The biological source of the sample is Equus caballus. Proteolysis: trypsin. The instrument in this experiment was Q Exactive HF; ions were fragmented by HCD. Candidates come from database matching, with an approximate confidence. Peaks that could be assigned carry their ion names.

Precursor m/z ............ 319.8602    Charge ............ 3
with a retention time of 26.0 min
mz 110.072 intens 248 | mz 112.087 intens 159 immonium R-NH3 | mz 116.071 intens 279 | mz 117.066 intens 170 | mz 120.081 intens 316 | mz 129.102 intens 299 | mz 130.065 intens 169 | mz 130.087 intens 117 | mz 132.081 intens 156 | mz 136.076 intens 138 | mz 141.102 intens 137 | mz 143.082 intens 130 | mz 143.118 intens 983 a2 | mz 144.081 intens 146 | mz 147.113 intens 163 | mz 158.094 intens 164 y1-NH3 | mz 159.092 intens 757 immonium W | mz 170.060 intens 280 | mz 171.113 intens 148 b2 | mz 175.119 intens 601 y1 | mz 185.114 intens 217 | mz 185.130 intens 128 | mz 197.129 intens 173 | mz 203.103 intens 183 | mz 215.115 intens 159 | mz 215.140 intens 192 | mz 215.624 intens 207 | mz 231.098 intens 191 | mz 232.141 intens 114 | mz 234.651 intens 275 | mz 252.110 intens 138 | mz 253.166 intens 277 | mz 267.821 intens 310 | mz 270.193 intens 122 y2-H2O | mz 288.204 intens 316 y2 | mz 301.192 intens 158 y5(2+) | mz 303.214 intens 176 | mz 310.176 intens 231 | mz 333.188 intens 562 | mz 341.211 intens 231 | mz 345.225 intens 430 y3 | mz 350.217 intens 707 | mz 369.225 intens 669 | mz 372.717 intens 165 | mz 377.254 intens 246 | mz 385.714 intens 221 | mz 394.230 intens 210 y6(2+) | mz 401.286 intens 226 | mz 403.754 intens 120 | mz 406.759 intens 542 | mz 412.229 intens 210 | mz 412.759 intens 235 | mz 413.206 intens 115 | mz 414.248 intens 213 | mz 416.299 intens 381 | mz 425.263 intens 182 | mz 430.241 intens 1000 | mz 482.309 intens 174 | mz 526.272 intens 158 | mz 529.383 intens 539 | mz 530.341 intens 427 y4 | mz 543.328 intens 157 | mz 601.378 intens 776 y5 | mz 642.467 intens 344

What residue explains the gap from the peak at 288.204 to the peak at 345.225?
The gap amounts to 57.021; the matching residue is glycine (G) at residue mass 57.021.

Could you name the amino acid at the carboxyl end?
R = arginine.

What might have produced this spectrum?
AVWAK[Carbamidomethyl]GIR 90%

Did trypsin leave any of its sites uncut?
None present.

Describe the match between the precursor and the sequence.
Expected m/z 319.8591; deviation +3.3 ppm.

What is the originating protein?
Large ribosomal subunit protein eL31 (RPL31, F6YC23), residues 71 to 78.